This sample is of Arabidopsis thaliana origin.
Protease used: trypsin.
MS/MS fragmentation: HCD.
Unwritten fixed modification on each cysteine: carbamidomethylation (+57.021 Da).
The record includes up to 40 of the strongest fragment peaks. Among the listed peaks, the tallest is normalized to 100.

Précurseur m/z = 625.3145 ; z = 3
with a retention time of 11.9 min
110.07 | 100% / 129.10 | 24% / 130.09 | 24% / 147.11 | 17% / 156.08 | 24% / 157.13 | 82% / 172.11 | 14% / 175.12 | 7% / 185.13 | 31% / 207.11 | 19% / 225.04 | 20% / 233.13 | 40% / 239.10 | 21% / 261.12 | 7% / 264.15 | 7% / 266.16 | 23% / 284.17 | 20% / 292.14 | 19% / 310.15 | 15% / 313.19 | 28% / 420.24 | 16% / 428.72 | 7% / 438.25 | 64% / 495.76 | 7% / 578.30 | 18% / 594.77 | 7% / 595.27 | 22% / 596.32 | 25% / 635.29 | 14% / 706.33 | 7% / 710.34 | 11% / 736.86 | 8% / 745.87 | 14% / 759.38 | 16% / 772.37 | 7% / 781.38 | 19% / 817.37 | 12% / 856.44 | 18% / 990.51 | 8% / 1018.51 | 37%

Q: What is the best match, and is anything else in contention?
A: {"ALQAPDREHPYGTPGHK": 0.99}

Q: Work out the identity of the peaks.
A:
110.07	imm(H)
157.13	a2
438.25	y4
233.13	int PY-28
1018.51	b9
185.13	b2
313.19	b3
596.32	y6
129.10	y1-18
130.09	y1-17
266.16	y2-18
284.17	y2
292.14	int PGH
781.38	y14^2
856.44	y8
147.11	y1
420.24	y4-18
759.38	y7
745.87	y13^2
635.29	int PDREH
710.34	b13-17^2
736.86	y13-18^2
990.51	a9
428.72	y8^2
261.12	int PY

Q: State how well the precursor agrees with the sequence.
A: A theoretical m/z of 625.3150 puts the error at -0.8 ppm.

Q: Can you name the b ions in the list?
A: b2, b3 and b9.

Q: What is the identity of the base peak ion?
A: At m/z 110.07 the ion is imm(H), which denotes the immonium ion of histidine.